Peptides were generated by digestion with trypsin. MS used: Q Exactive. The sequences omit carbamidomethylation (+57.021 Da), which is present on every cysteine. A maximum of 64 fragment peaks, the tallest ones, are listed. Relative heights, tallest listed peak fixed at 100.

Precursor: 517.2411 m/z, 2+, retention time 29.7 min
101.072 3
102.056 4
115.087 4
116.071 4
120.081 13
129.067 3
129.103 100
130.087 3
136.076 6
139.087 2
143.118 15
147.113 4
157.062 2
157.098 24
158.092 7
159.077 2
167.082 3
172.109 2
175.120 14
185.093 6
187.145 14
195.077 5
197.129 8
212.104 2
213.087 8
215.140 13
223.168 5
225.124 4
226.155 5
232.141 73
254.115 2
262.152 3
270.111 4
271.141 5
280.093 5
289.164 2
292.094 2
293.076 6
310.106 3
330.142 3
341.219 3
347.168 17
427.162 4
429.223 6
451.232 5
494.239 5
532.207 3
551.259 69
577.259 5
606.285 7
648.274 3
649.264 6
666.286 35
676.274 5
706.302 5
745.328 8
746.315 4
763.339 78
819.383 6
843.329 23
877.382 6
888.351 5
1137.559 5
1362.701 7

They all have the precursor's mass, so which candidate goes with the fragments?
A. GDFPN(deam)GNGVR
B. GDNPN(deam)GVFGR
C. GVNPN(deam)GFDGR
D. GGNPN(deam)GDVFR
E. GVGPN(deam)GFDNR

Answer: C
Per candidate, the matched b and y ions number 2 for A, 2 for B, 10 for C, 1 for D and 6 for E.

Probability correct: 0.99
Annotated peaks: 120.081 (imm(F)) | 129.103 (a2) | 139.087 (b2-H2O) | 157.098 (b2) | 158.092 (y1-NH3) | 175.120 (y1) | 185.093 (internal PN(deam)-CO) | 212.104 (internal NP) | 213.087 (internal PN(deam)) | 232.141 (y2) | 254.115 (b3-NH3) | 270.111 (internal PN(deam)G) | 271.141 (b3) | 330.142 (y3-NH3) | 347.168 (y3) | 494.239 (y4) | 532.207 (internal PN(deam)GFD) | 551.259 (y5) | 648.274 (y6-H2O) | 649.264 (y6-NH3) | 666.286 (y6) | 745.328 (y7-H2O) | 746.315 (y7-NH3) | 763.339 (y7) | 877.382 (y8)